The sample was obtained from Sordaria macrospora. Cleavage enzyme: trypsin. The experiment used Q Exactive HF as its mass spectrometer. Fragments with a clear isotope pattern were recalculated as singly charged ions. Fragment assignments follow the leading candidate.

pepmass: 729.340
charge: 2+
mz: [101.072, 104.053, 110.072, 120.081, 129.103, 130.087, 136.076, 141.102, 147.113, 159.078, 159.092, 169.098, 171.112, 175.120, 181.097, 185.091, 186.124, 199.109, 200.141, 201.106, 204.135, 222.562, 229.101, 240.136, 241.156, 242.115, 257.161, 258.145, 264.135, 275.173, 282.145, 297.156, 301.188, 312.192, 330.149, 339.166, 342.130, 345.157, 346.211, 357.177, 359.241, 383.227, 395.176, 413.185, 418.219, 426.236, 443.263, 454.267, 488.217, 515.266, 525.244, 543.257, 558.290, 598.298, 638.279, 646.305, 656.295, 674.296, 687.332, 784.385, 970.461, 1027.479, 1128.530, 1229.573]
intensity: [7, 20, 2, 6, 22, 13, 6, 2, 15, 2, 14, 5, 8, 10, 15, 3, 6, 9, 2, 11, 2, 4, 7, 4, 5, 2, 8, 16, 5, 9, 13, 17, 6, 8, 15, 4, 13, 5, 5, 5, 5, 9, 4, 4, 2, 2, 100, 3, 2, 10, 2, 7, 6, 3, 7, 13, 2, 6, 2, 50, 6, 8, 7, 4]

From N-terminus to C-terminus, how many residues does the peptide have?
Its length is 13 residues.

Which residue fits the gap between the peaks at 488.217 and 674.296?
The observed gap, 186.079, agrees with the residue mass of tryptophan (W), 186.079.

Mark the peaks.
147.113 [y1] | 275.173 [y2] | 346.211 [y3] | 443.263 [y4] | 558.290 [y5] | 687.332 [y6] | 784.385 [y7] | 970.461 [y8] | 1027.479 [y9] | 1128.530 [y10] | 1229.573 [y11] | 229.101 [b2] | 330.149 [b3] | 488.217 [b5] | 674.296 [b6] | 129.103 [y1-H2O] | 130.087 [y1-NH3] | 257.161 [y2-H2O] | 258.145 [y2-NH3] | 426.236 [y4-NH3] | 413.185 [b4-H2O] | 656.295 [b6-H2O] | 201.106 [a2] | 646.305 [a6] | 141.102 [int. PA-CO] | 159.078 [int. TG] | 169.098 [int. PA] | 171.112 [int. PT-CO] | 181.097 [int. PT-H2O] | 199.109 [int. PT] | 297.156 [int. PAQ] | 342.130 [int. PED] | 345.157 [int. TGW] | 357.177 [int. PTTG] | 543.257 [int. PTTGW] | 638.279 [int. PEDPAQ] | 101.072 [immonium Q] | 104.053 [immonium M] | 159.092 [immonium W]

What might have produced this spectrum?
MPTTGWPEDPAQK, 0.99

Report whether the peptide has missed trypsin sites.
No missed cleavages.

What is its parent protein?
Methyltransferase (SMACR_01942, A0A8S8ZGM6), residues 323 to 335.

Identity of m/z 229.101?
The ion observed at m/z 229.101 is b2. It represents the first 2 residues (MP), charge 1+.